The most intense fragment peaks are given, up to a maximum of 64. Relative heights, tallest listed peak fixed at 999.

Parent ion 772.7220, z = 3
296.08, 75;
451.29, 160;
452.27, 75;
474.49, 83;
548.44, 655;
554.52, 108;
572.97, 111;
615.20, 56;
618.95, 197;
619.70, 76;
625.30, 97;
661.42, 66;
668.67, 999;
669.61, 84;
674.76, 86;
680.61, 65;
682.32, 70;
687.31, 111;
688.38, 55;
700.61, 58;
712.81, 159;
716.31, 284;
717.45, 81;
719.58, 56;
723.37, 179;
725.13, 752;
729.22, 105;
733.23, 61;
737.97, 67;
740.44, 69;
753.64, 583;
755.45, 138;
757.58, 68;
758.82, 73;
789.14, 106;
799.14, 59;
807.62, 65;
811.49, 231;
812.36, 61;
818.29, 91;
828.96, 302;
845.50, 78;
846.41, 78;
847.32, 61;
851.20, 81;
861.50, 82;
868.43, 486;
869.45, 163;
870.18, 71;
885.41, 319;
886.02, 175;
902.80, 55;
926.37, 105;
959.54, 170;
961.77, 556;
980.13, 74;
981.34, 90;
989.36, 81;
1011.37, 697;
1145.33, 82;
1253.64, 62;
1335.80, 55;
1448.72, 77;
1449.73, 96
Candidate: (tmtpro)-QALVEFEDVLGAC(cam)NAVNY
Confidence in the match: fairly high
Chemical formula: C96[13C]7H159N23[15N]2O33S
Mass error: +0.6 ppm
Bond coverage: 9 of 17
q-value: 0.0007
Protein: Heterogeneous nuclear ribonucleoprotein L (Hnrnpl, Q8R081)
Protein's organism: Mus musculus
Observed mass: 2315.144 Da
Identified fragments: 296.08 y2, 618.95 b8^2+, 668.67 b9^2+, 723.37 y6-NH3, 725.13 b10^2+, 740.44 y6, 753.64 b11^2+, 789.14 b12^2+, 811.49 y7, 812.36 y7 isotope, 845.50 b5, 868.43 y8, 869.45 y8 isotope, 926.37 b14^2+, 961.77 b15^2+, 981.34 y9, 1011.37 b16^2+, 1335.80 b9, 1448.72 b10

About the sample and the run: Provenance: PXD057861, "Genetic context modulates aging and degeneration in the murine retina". Source species: Mus musculus. Recorded for this sample: material: retina; mixed conditions: nine mouse strains at 4, 12 and 18 months, both sexes, plus pooled carrier channel. Cleaved with trypsin. The instrument was Orbitrap Eclipse, and the fragmentation method was CID. Expect fragment mass errors of up to 0.5 m/z.